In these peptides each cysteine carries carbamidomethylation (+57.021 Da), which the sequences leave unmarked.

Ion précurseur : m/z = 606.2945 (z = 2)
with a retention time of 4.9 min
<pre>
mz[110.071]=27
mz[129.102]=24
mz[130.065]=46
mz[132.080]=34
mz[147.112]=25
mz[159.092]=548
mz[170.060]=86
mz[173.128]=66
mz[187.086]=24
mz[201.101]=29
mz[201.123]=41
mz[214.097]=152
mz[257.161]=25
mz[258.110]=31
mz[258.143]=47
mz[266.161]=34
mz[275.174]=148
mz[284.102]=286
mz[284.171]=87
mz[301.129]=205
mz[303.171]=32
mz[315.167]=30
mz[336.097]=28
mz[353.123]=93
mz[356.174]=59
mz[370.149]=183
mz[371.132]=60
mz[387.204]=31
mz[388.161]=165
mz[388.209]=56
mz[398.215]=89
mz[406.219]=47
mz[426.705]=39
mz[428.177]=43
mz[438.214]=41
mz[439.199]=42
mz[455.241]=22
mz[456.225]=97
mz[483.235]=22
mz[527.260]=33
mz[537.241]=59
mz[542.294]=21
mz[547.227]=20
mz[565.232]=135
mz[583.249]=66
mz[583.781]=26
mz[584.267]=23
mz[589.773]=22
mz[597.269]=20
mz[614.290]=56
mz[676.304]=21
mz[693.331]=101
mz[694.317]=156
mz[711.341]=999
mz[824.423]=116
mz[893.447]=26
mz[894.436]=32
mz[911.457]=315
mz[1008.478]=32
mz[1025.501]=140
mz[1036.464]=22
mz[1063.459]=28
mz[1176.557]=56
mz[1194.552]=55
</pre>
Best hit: WNSLPSENHK
Estimated confidence: 0.99
Modifications: none
Mass error: +1.1 ppm
Explained intensity: 72%
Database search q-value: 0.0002
Observed mass: 1210.574 Da
Fragment annotation:
<pre>
mz[110.071]=27 [H immonium]
mz[129.102]=24 [y1-H2O]
mz[130.065]=46 [unknown]
mz[132.080]=34 [unknown]
mz[147.112]=25 [y1]
mz[159.092]=548 [W immonium]
mz[170.060]=86 [unknown]
mz[173.128]=66 [internal SL-CO]
mz[187.086]=24 [unknown]
mz[201.101]=29 [unknown]
mz[201.123]=41 [internal SL]
mz[214.097]=152 [unknown]
mz[257.161]=25 [unknown]
mz[258.110]=31 [unknown]
mz[258.143]=47 [unknown]
mz[266.161]=34 [y2-H2O]
mz[275.174]=148 [unknown]
mz[284.102]=286 [b2-NH3]
mz[284.171]=87 [y2]
mz[301.129]=205 [b2]
mz[303.171]=32 [unknown]
mz[315.167]=30 [internal NSL]
mz[336.097]=28 [unknown]
mz[353.123]=93 [unknown]
mz[356.174]=59 [y6²⁺]
mz[370.149]=183 [b3-H2O]
mz[371.132]=60 [b3-NH3]
mz[387.204]=31 [unknown]
mz[388.161]=165 [b3]
mz[388.209]=56 [unknown]
mz[398.215]=89 [y3]
mz[406.219]=47 [unknown]
mz[426.705]=39 [unknown]
mz[428.177]=43 [internal PSEN]
mz[438.214]=41 [unknown]
mz[439.199]=42 [unknown]
mz[455.241]=22 [unknown]
mz[456.225]=97 [unknown]
mz[483.235]=22 [b4-H2O]
mz[527.260]=33 [y4]
mz[537.241]=59 [unknown]
mz[542.294]=21 [unknown]
mz[547.227]=20 [unknown]
mz[565.232]=135 [internal PSENH]
mz[583.249]=66 [unknown]
mz[583.781]=26 [unknown]
mz[584.267]=23 [unknown]
mz[589.773]=22 [unknown]
mz[597.269]=20 [unknown]
mz[614.290]=56 [y5]
mz[676.304]=21 [unknown]
mz[693.331]=101 [y6-H2O]
mz[694.317]=156 [y6-NH3]
mz[711.341]=999 [y6]
mz[824.423]=116 [y7]
mz[893.447]=26 [y8-H2O]
mz[894.436]=32 [y8-NH3]
mz[911.457]=315 [y8]
mz[1008.478]=32 [y9-NH3]
mz[1025.501]=140 [y9]
mz[1036.464]=22 [unknown]
mz[1063.459]=28 [unknown]
mz[1176.557]=56 [unknown]
mz[1194.552]=55 [unknown]
</pre>

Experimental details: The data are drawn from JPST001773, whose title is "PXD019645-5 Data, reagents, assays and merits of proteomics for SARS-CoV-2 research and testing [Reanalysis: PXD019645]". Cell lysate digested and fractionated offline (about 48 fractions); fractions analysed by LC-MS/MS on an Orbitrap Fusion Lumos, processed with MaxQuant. The digestion used trypsin. The mass spectrometer was Orbitrap Fusion Lumos.